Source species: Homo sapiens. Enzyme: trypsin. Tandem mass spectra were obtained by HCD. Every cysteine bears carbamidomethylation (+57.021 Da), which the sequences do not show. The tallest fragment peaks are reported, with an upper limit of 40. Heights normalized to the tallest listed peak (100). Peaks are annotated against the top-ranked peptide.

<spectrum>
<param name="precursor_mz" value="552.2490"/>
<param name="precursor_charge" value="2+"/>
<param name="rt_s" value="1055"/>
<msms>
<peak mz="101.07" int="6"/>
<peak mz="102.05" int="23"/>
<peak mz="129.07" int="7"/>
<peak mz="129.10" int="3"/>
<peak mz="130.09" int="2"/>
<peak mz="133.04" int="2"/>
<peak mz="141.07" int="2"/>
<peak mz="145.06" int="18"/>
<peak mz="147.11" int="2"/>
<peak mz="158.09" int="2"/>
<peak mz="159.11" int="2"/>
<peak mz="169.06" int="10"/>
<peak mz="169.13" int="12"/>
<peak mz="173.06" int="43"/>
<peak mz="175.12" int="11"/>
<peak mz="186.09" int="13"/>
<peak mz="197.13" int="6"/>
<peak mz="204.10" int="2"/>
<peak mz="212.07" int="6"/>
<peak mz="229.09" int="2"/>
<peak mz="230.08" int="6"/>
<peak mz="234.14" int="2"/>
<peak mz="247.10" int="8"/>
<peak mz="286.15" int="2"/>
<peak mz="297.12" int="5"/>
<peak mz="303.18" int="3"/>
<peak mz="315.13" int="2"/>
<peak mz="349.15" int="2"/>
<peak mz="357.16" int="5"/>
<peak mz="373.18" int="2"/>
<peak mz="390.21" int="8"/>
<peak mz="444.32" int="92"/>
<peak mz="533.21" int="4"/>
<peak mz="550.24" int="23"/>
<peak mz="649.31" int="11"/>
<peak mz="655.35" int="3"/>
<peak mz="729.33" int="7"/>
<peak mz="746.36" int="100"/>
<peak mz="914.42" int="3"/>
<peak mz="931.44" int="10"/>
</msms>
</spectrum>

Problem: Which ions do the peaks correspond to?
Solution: Q immonium 101.07, E immonium 102.05, C(cam) immonium 133.04, a1 145.06, y1-NH3 158.09, internal PV-CO 169.13, b1 173.06, y1 175.12, internal GQ 186.09, internal PV 197.13, b2-H2O 212.07, b2 230.08, y2-NH3 286.15, y2 303.18, internal PVC 357.16, y3-NH3 373.18, y3 390.21, y4-NH3 533.21, y4 550.24, y5 649.31, y6-NH3 729.33, y6 746.36, y8-NH3 914.42, y8 931.44

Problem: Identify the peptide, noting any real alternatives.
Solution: (carb)-EGQPVCSQR (0.99)